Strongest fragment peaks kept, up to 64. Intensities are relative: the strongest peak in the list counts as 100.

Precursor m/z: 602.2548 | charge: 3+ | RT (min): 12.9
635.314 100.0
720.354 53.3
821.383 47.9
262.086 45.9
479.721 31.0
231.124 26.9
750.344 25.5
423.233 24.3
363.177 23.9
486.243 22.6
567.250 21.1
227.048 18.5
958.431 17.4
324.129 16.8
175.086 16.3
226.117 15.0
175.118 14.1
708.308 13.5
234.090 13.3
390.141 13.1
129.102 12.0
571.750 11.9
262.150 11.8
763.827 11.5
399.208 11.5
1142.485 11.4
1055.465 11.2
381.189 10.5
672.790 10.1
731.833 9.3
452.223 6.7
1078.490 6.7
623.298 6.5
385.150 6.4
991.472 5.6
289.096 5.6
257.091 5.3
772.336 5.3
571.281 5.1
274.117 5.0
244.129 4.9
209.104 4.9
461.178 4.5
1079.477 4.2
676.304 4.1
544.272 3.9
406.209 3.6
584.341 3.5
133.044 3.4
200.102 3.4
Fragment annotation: 175.118 is y1 +R; 262.150 is y2 +S; 399.208 is y3 +H; 486.243 is y4 +S; 623.298 is y5 +H; 720.354 is y6 +P; 1055.465 is y9 +SM[Oxidation]T; 1142.485 is y10 +S; 571.750 is y10²⁺; 672.790 is y11²⁺ +W[Oxidation]; 708.308 is y12²⁺ +A; 772.336 is y13²⁺ +Q; 262.086 is b2 +TC[Carbamidomethyl]; 390.141 is b3 +Q; 461.178 is b4 +A; 991.472 is y9-CH4SO; 676.304 is y12-CH4SO²⁺; 763.827 is y13-NH3²⁺; 234.090 is a2; 133.044 is immonium C(cam)
Assignment: TC[Carbamidomethyl]QAW[Oxidation]SSM[Oxidation]TPHSHSR
Confidence: 0.90
Alternative assignments: none
Chemical formula: C72H109N25O26S2 | Explained intensity: 37% | Bonds covered: 11 of 14 | Protein: Apolipoprotein(a) (LPA, P08519) | Species: Homo sapiens | Observed mass: 1803.743 Da

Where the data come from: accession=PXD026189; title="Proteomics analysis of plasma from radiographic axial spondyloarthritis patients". The sample was taken from Homo sapiens. Plasma depleted of six abundant proteins (Hu6 affinity cartridge), short SDS-PAGE migration, single band excised, trypsin digestion, label-free LC-MS/MS on Q Exactive HF. Recorded for this sample: material: depleted plasma; treatment: adalimumab; clinical group: axial spondyloarthritis, non-responder. Protein digestion was performed with trypsin. The experiment used Q Exactive HF as its mass spectrometer.